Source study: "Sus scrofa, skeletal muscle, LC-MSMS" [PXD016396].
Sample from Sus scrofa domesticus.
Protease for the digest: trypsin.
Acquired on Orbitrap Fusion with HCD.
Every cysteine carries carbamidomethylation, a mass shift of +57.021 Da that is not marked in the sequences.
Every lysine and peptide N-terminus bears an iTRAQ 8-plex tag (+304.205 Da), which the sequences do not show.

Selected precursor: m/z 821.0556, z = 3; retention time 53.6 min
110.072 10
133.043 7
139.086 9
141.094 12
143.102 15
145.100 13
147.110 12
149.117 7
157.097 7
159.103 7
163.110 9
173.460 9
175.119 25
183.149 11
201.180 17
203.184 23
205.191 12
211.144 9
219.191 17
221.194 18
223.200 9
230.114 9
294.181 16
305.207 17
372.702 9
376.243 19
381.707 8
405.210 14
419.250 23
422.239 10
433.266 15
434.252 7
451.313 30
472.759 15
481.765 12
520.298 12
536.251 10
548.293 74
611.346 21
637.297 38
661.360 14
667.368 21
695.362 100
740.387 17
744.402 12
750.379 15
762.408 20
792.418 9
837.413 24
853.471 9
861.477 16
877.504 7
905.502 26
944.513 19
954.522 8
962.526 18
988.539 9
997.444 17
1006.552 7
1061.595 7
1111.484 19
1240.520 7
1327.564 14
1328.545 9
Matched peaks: 175.119 (y1 +R), 405.210 (y3 +TE), 536.251 (y4 +M), 637.297 (y5 +T), 750.379 (y6 +I), 837.413 (y7 +S), 997.444 (y8 +C), 1111.484 (y9 +N), 1240.520 (y10 +E), 1327.564 (y11 +S), 419.250 (b1 +N), 548.293 (b2 +E), 695.362 (b3 +F), 792.418 (b4 +P), 905.502 (b5 +L), 1006.552 (b6 +T), 988.539 (b6-H2O), 520.298 (a2), 667.368 (a3), 877.504 (a5), 183.149 (PL-CO internal), 211.144 (PL internal), 230.114 (TQ internal), 133.043 (imm(C(cam)))
Best match: NEFPLTQSENCSITMTER (0.99)
Molecular formula: C95[13C]7H165N28[15N]O37S2
Monoisotopic mass: 2460.1568 Da
Precursor mass error: -4.8 ppm
Backbone bonds with an ion: 16 of 17
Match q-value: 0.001
Taxon: Sus scrofa